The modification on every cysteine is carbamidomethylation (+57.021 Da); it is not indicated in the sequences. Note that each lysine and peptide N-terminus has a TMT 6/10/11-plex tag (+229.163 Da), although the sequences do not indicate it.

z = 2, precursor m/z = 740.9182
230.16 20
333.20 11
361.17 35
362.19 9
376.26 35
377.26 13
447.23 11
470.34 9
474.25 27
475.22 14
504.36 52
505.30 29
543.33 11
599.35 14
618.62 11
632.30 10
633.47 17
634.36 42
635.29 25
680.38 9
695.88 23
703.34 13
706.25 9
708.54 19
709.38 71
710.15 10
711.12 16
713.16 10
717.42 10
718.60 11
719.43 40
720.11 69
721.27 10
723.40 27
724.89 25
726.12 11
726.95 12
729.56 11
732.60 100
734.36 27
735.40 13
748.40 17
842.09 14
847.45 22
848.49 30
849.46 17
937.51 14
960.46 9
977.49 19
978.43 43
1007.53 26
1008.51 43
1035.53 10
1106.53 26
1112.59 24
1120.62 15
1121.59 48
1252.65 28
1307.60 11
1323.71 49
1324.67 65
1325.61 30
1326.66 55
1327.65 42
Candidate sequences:
* MLCLTEGAK [99%]
Mods: only the fixed ones
Formula: C58[13C]8H115N13[15N]2O18S2
Calculated mass: 1479.8195 Da
Error: +1.6 ppm
Bonds covered: 8 of 8
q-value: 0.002
Protein: Nucleoplasmin-3 (NPM3, O75607)
Species: Homo sapiens
Neutral mass: 1479.822 Da
Cleavage: one end was not made by the enzyme
Order not fixed by the main ion series: none
Identified fragments:
y3 504.36
b3 634.36
b1 361.17
y1 376.26
b5 848.49
y5 734.36
b2 474.25
y7 1007.53
y6 847.45
b6 977.49
y4 633.47
b5+i 849.46
y8 1120.62
y5+i 735.40
a1 333.20
y2 447.23
y5-17 717.42
b1+i 362.19

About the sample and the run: Sample source (organism): Homo sapiens. The proteins had been digested by trypsin. Mass spectrometer: Orbitrap Fusion Lumos. Fragmentation method: CID. Low-resolution MS/MS; allow 0.5 m/z on fragment masses.